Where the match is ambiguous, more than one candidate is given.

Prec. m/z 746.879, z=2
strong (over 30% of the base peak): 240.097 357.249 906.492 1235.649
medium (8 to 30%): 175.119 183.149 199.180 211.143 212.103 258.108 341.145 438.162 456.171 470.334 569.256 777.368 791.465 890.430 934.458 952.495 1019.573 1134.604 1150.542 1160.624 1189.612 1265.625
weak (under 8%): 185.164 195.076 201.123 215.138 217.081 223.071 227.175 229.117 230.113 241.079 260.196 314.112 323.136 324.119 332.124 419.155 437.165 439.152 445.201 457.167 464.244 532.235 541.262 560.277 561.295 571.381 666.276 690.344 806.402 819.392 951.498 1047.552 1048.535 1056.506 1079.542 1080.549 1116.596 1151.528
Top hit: EQTDIDGYTIPLK
Estimated probability: 0.99
Other contenders: none in contention
Mods: none | Molecular formula: C66H105N15O24 | Neutral mass: 1491.743 Da | Residues whose order the peaks leave open: E1-Q2, G7-Y8, L12-K13
Identified fragments: 260.196 is y2, 357.249 is y3, 470.334 is y4, 571.381 is y5, 791.465 is y7, 906.492 is y8, 1019.573 is y9, 1134.604 is y10, 1235.649 is y11, 258.108 is b2, 1116.596 is y10-H2O, 240.097 is b2-H2O, 241.079 is b2-NH3, 341.145 is b3-H2O, 456.171 is b4-H2O, 569.256 is b5-H2O, 230.113 is a2, 183.149 is internal IP-CO, 201.123 is internal DI-CO, 211.143 is internal IP, 215.138 is internal TI, 217.081 is internal TD, 229.117 is internal DI, 437.165 is internal DGYT

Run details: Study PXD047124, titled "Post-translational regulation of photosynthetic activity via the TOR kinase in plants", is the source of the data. Species of origin: Nicotiana benthamiana. Sample details: material: leaf; treatment: biotin labelling; extract: streptavidin enrichment of biotinylated proteins. Protein cleavage by trypsin. Acquired on Q Exactive with HCD.